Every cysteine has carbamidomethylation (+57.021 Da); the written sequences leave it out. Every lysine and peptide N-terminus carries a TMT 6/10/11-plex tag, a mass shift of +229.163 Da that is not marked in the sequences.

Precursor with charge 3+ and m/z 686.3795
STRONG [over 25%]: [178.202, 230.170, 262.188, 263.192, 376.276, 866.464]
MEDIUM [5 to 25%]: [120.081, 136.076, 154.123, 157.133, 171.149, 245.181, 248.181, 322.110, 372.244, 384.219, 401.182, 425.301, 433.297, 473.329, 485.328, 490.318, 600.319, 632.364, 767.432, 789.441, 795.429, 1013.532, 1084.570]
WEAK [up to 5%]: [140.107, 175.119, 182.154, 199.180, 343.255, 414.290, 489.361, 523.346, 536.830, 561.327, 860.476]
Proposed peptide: ALM[Oxidation]AYAFALAGNQNK (confidence 99%)
Modified residues: oxidation on M3; Calculated mass: 2056.1181 Da; Explained intensity: 40%; Backbone bonds with an ion: 11 of 14; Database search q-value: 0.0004; Protein's organism: Mus musculus; Neutral mass: 2056.117 Da; Residues whose order the peaks leave open: A1-L2, G11-Q13
Fragment assignments:
120.081,immonium F
136.076,immonium Y
230.170,whole tag
376.276,y1
414.290,b2
490.318,y2
561.327,b3
632.364,b4
767.432,a5
789.441,y5
795.429,b5
860.476,y6
866.464,b6
1013.532,b7
1084.570,b8

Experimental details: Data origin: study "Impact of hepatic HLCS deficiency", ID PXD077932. Taxon: Mus musculus. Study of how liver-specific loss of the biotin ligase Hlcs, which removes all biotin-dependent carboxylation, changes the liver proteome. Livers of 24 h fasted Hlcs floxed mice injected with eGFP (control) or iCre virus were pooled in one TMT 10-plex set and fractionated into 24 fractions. Sample details: run type: fraction series; material: liver; genotype: Hlcs floxed; time: 24 h fasted; tmt mix: eGFP-injected control and iCre-injected Hlcs liver knockout; fraction: 24. enzyme=trypsin. MS2 spectra: HCD, acquired on Orbitrap Fusion Lumos.